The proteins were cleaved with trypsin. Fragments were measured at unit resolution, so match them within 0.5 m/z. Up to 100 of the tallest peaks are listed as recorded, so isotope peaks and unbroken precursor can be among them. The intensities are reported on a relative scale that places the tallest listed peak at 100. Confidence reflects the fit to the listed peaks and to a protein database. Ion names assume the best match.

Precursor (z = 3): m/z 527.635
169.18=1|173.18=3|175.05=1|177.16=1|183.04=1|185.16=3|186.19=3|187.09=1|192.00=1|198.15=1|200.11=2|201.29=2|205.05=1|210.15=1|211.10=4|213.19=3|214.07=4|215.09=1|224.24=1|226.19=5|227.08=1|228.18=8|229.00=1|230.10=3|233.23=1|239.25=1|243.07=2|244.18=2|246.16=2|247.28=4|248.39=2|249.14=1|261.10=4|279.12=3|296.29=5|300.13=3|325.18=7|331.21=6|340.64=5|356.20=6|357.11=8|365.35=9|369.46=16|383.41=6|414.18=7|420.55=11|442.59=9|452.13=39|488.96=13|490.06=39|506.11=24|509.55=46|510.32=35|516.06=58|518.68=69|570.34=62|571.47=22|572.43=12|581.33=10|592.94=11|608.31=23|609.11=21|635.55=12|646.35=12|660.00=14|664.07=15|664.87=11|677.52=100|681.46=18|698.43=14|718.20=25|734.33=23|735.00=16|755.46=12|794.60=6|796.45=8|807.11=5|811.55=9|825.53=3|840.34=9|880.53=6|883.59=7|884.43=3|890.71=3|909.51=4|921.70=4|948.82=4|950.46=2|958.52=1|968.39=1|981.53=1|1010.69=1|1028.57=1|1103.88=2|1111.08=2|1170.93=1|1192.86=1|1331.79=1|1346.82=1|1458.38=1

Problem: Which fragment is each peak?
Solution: 173.18 y_3^2+ +VVK; 570.34 y_5 +PQ; 698.43 y_6 +Q; 677.52 y_11^2+; 452.13 y_11^3+; 734.33 y_12^2+ +N; 490.06 y_12^3+; 228.18 b_2 +IN; 365.35 b_3 +H; 755.46 b_6 +LNY; 883.59 b_7 +K; 442.59 b_7^2+; 506.11 b_8^2+ +Q; 718.20 b_12^2+; 681.46 y_6-17; 211.10 b_2-17; 369.46 b_6-18^2+; 200.11 a_2; 571.47 y_5 isotope; 884.43 b_7 isotope

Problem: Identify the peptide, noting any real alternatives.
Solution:
- INHLNYKQPQVVK (99%)

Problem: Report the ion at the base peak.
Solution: The ion observed at m/z 677.52 is y_11^2+. It represents the last 11 residues (HLNYKQPQVVK), charge 2+.